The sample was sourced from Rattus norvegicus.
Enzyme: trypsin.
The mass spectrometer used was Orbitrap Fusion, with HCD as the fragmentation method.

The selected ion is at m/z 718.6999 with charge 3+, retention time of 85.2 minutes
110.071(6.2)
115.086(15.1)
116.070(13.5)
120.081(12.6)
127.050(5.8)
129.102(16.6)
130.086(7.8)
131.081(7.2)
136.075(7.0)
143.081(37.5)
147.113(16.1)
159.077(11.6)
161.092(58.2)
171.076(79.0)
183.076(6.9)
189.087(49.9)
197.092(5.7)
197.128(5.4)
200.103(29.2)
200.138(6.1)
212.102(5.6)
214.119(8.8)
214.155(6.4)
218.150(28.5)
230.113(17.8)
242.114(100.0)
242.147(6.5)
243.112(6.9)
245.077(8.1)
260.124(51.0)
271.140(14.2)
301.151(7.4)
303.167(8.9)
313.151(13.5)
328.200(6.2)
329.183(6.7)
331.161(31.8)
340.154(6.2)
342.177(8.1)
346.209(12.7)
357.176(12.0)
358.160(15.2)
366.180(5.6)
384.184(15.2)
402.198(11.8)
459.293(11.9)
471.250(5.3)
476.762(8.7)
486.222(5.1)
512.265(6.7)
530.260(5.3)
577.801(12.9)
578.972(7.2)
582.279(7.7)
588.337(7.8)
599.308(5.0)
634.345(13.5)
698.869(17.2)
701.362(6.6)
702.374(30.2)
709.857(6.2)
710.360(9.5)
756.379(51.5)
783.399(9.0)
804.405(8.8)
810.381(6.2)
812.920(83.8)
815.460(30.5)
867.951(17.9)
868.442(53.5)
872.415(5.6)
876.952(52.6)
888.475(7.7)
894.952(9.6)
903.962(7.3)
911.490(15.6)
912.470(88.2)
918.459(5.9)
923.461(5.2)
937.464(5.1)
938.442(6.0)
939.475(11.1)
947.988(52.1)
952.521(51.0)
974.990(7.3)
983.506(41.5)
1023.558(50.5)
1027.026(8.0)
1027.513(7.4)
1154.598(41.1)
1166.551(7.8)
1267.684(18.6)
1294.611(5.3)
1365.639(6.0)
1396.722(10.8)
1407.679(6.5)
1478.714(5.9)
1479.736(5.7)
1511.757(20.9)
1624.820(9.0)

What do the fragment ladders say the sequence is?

The precursor ion (m/z 718.6999, charge 3+) has a neutral mass of 2153.078 Da.

Start at 19.018 (water plus a proton) and follow the y series from the C-terminus:
y1 147.113: +128.095 = K
y2 218.150: +71.037 = A
y3 346.209: +128.059 = Q
y4 459.293: +113.084 = L/I
y5 588.337: +129.044 = E
y6 702.374: +114.037 = N
y7 815.460: +113.086 = L/I
y8 952.521: +137.061 = H
y9 1023.558: +71.037 = A
y10 1154.598: +131.040 = M
y11 1267.684: +113.086 = L/I
y12 1396.722: +129.038 = E
y13 1511.757: +115.035 = D
From the last y ion up to MH+: 642.33 = a stretch of undetermined residues

b series from the N-terminal end, starting value H+ (1.007):
b2 189.087: +188.080 = perhaps G + M, or S + T (order unknown)
b3 260.124: +71.037 = A
b4 331.161: +71.037 = A
b5 402.198: +71.037 = A
b6 530.260: +128.062 = Q

The complement of y 1511.757 lies 113.08 from b 530.260: L/I

These singly charged ions give only part of the sequence: (188.080 Da)AAAQLDELMAHLNELQAK. Any L could be I.

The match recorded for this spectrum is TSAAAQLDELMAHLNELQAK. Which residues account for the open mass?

188.080 Da is TS, whose residues add up to 188.080.
The whole peptide comes to 2153.079 Da, against 2153.078 measured.

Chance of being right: 99%
Fragment annotation: y1 147.113, y2 218.150, y3 346.209, y4 459.293, y5 588.337, y6 702.374, y7 815.460, y8 952.521, y8^2 476.762, y9 1023.558, y10 1154.598, y10^2 577.801, y11 1267.684, y11^2 634.345, y12 1396.722, y12^2 698.869, y13 1511.757, y13^2 756.379, y14^2 812.920, y15^2 876.952, y16^2 912.470, y17^2 947.988, y18^2 983.506, y19^2 1027.026, b2 189.087, b3 260.124, b4 331.161, b5 402.198, b6 530.260, y1-H2O 129.102, y1-NH3 130.086, y2-H2O 200.138, y3-H2O 328.200, y3-NH3 329.183, y14-NH3^2 804.405, y15-H2O^2 867.951, y15-NH3^2 868.442, y16-NH3^2 903.962, y17-NH3^2 939.475, y18-NH3^2 974.990, b2-H2O 171.076, b3-H2O 242.114, b4-H2O 313.151, b5-H2O 384.184, a2 161.092, a4 303.167, internal-AA-CO 115.086, internal-SA-CO 131.081, internal-AA 143.081, internal-SA 159.077, internal-AQ 200.103, internal-SAA-H2O 212.102, internal-AAA 214.119, internal-SAA 230.113, internal-DE 245.077, internal-AAQ 271.140, internal-SAAA 301.151, internal-AAAQ 342.177, internal-QLD 357.176, internal-LDE 358.160, internal-QLDE 486.222, imm(H) 110.071